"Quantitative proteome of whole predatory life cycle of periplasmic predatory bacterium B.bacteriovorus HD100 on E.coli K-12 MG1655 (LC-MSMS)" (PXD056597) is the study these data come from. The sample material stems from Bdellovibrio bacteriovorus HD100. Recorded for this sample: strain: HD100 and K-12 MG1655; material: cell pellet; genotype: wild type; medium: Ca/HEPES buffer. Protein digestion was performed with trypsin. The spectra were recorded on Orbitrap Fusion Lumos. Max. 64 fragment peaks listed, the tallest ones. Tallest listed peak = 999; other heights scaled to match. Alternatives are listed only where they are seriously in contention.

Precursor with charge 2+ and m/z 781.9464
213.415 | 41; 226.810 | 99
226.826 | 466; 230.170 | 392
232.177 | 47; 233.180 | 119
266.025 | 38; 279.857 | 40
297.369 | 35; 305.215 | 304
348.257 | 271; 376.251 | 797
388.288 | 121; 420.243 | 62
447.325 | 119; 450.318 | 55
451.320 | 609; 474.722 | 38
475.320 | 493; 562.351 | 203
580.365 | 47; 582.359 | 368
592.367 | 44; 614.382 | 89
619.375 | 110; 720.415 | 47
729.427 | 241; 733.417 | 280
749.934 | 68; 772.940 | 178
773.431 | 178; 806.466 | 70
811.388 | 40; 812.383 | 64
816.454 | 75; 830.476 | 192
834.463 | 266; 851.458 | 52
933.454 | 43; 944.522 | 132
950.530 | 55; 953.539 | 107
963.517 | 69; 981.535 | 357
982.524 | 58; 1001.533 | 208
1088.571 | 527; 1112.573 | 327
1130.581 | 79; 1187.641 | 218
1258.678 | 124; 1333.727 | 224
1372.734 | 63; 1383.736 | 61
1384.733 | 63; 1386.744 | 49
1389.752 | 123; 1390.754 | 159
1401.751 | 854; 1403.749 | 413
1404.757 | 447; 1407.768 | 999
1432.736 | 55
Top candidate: (+304.21)-AVSGNTFMK(+304.21) (0.99)
Elemental formula: C57[13C]14H117N13[15N]4O19S | Theoretical neutral mass: 1561.8783 Da | Mass error: -0.1 ppm | Bonds covered: 8 of 8 | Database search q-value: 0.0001 | Protein match: Putative Flp pilus-assembly TadG-like N-terminal domain-containing protein (Bd0148, Q6MRD9) | Protein positions: 626-634 | Taxon: Bdellovibrio bacteriovorus | Stretches of unproven order: none
Annotation:
whole tag	305.215
a1	348.257
b1	376.251
a2	447.325
y1	451.320
b2	475.320
b3	562.351
y2	582.359
b4	619.375
y3	729.427
b5	733.417
p-H2O++	772.940
p-NH3++	773.431
a6	806.466
b6-H2O	816.454
y4	830.476
b6	834.463
y5	944.522
a7	953.539
b7-H2O	963.517
b7	981.535
y6	1001.533
y7	1088.571
b8	1112.573
y8	1187.641